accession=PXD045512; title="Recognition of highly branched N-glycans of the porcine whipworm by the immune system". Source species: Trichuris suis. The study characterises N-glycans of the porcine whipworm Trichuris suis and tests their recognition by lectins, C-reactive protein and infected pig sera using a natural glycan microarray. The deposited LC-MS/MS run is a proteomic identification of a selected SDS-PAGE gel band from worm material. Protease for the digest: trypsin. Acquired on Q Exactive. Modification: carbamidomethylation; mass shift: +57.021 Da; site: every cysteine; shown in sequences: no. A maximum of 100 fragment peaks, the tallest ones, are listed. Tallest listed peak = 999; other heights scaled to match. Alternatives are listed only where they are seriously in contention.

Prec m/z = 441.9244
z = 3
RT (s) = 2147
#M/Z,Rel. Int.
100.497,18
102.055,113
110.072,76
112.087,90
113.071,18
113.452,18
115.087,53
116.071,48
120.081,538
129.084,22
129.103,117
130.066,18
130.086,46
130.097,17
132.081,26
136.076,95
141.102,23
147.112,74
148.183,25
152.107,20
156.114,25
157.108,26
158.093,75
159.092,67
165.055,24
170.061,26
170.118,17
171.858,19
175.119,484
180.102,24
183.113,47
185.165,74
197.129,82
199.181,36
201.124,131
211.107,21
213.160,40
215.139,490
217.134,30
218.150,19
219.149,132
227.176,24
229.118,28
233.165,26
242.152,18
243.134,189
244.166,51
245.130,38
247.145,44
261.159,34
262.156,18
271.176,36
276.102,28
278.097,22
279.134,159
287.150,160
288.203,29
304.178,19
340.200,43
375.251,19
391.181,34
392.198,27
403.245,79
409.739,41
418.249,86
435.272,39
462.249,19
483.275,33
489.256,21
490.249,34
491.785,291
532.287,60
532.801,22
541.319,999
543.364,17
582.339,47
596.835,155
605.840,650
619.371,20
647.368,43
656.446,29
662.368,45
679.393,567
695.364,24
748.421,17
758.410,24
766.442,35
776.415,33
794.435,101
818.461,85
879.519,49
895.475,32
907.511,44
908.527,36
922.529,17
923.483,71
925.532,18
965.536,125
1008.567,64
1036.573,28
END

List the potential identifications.
LEVFRPFFIR (99%)

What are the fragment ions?
175.119 -> y1, 288.203 -> y2, 435.272 -> y3, 582.339 -> y4, 679.393 -> y5, 340.200 -> y5(2+), 418.249 -> y6(2+), 491.785 -> y7(2+), 541.319 -> y8(2+), 605.840 -> y9(2+), 243.134 -> b2, 157.108 -> y1-H2O, 158.093 -> y1-NH3, 271.176 -> y2-NH3, 662.368 -> y5-NH3, 818.461 -> y6-NH3, 409.739 -> y6-NH3(2+), 965.536 -> y7-NH3, 483.275 -> y7-NH3(2+), 532.801 -> y8-NH3(2+), 596.835 -> y9-H2O(2+), 215.139 -> a2, 201.124 -> int EV-CO, 211.107 -> int EV-H2O, 217.134 -> int PF-CO, 219.149 -> int VF-CO, 229.118 -> int EV, 233.165 -> int FI-CO, 245.130 -> int PF, 247.145 -> int VF, 261.159 -> int FI, 304.178 -> int FR, 392.198 -> int PFF, 403.245 -> int VFR, 532.287 -> int EVFR, 102.055 -> imm E, 112.087 -> imm R-NH3, 120.081 -> imm F